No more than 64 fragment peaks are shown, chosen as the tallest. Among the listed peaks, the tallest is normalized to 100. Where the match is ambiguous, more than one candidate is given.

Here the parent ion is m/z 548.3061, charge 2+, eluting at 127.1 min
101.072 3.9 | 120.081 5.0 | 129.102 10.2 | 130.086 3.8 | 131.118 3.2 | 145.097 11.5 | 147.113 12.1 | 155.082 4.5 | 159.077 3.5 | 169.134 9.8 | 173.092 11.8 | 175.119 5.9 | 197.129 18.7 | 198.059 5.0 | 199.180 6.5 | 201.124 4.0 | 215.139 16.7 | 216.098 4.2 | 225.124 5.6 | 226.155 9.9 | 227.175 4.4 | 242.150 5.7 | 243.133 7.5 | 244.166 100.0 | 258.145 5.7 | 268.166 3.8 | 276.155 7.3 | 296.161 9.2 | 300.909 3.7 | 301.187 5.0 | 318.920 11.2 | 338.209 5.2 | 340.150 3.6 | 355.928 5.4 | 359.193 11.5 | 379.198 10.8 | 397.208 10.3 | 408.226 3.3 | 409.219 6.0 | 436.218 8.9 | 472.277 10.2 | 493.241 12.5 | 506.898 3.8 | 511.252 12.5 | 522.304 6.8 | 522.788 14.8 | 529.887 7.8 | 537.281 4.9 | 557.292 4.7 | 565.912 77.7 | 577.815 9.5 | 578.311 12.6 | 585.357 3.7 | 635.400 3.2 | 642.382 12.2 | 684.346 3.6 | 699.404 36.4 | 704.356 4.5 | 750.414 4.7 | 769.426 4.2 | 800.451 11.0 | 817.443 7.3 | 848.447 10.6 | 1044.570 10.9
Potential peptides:
1. (-17.03)-QIATGGIIDPK (high)
Elemental formula: C49H82N12O16; Calculated monoisotopic mass: 1094.5972 Da; Mass error: +0.4 ppm; Intensity explained: 54%; Cleavages seen: 9 of 10; Protein: Desmoplakin (DSP, P15924); Precursor neutral mass: 1094.598 Da; Order taken from the database: Q1-I2
Annotation: 101.07 imm. Q | 129.10 y1-H2O | 130.09 y1-NH3 | 145.10 int. AT-CO | 147.11 y1 | 155.08 int. AT-H2O | 159.08 int. TG | 173.09 int. AT | 197.13 a2 | 199.18 int. II-CO | 216.10 int. TGG | 225.12 b2 | 226.16 y2-H2O | 227.18 int. II | 244.17 y2 | 268.17 a3 | 296.16 b3 | 359.19 y3 | 379.20 b4-H2O | 397.21 b4 | 436.22 b5-H2O | 472.28 y4 | 493.24 b6-H2O | 511.25 b6 | 585.36 y5 | 642.38 y6 | 699.40 y7 | 800.45 y8

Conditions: Origin (species): Homo sapiens. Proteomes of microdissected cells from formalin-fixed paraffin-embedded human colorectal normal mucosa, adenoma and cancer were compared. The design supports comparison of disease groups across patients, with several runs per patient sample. Sample details: material: colorectal tissue, microdissected cells (FFPE); clinical group: adenoma. Fragment ions were generated by HCD.